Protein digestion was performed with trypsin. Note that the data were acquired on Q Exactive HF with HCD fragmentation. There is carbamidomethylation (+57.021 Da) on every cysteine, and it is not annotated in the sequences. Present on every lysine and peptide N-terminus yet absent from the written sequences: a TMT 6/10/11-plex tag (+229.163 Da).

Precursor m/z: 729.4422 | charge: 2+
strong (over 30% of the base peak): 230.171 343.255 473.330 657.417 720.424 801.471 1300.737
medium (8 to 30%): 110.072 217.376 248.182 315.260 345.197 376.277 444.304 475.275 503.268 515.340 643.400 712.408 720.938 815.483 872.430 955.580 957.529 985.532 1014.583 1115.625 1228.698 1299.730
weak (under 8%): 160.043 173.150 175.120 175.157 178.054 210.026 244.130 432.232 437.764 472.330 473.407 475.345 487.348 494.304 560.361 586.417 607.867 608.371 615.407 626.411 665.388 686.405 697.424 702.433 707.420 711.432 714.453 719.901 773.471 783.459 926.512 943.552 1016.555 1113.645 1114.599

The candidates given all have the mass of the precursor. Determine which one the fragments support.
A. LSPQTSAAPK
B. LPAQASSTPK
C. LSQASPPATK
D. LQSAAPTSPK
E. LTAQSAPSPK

Pick E, LTAQSAPSPK. The matched b and y ions number 6 for A, 4 for B, 3 for C, 5 for D and 13 for E.

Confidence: 99%
Interpreted peaks:
376.277,y1+
473.330,y2+
560.361,y3+
657.417,y4+
815.483,y6+
943.552,y7+
1014.583,y8+
1115.625,y9+
343.255,b1+
444.304,b2+
515.340,b3+
643.400,b4+
801.471,b6+
711.432,y5-NH3+
926.512,y7-NH3+
783.459,b6-H2O+
315.260,a1+
487.348,a3+
615.407,a4+
773.471,a6+
230.171,intact tag